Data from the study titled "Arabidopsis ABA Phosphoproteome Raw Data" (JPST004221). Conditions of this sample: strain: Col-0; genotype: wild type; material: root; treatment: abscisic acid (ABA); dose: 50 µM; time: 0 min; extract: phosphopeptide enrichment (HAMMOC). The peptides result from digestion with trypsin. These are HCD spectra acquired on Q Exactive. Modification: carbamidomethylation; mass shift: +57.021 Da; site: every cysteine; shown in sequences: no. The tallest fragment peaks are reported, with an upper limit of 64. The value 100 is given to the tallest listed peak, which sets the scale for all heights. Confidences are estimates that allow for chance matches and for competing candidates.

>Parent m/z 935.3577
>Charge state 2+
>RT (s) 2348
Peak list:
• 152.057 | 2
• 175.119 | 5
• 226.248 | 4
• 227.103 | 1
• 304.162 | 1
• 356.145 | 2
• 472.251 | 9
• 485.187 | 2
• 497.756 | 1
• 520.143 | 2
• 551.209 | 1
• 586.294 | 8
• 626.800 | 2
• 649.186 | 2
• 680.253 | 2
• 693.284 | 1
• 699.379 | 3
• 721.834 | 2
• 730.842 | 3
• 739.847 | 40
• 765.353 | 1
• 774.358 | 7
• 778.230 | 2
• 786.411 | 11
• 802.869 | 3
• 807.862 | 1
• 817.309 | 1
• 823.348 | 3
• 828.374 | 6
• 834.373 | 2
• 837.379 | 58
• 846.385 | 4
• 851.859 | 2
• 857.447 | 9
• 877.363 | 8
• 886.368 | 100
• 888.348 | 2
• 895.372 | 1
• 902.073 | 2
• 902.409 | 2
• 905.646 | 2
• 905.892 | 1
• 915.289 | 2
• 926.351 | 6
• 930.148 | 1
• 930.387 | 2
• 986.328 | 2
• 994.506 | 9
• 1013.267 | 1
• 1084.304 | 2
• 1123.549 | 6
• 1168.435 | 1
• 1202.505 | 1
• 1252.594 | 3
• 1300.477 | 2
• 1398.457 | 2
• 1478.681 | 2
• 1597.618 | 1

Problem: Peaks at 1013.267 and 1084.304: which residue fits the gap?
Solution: Gap: 71.037 | Match: alanine (A) | Residue mass: 71.037

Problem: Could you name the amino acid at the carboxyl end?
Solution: Arginine [R].

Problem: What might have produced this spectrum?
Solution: S(+79.97)GS(+79.97)PEEEHASINPAER
Chance of being right: 99%

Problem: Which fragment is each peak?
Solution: y1 at 175.119 | PE internal at 227.103 | y2 at 304.162 | PEE internal at 356.145 | y4 at 472.251 | PEEE internal at 485.187 | y9 2+ at 497.756 | b5-H3PO4 at 520.143 | y5 at 586.294 | y11 2+ at 626.800 | b6-H3PO4 at 649.186 | PEEEHA internal at 693.284 | y6 at 699.379 | y13-H2O 2+ at 730.842 | y13 2+ at 739.847 | y14-H3PO4 2+ at 774.358 | b7-H3PO4 at 778.230 | y7 at 786.411 | y15-H3PO4 2+ at 802.869 | y14 2+ at 823.348 | y15 2+ at 851.859 | y8 at 857.447 | precursor-H3PO4 2+ at 886.368 | b8-H3PO4 at 915.289 | precursor-H2O 2+ at 926.351 | b9-H3PO4 at 986.328 | y9 at 994.506 | b8 at 1013.267 | b9 at 1084.304 | y10 at 1123.549 | y11 at 1252.594 | b12-H3PO4 at 1300.477 | b12 at 1398.457 | y13 at 1478.681 | b15-H3PO4 at 1597.618

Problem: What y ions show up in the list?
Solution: y1, y2, y4, y5, y6, y7, y8, y9, y10, y11, y13, y14 and y15.

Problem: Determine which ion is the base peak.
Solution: For m/z 886.368, the assignment is precursor-H3PO4 2+: the whole peptide after loss of phosphoric acid.

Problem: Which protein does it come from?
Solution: Plant UBX domain-containing protein 8 (PUX8, F4JPR7), residues 326 to 341; number of other genes with the same peptide: 5.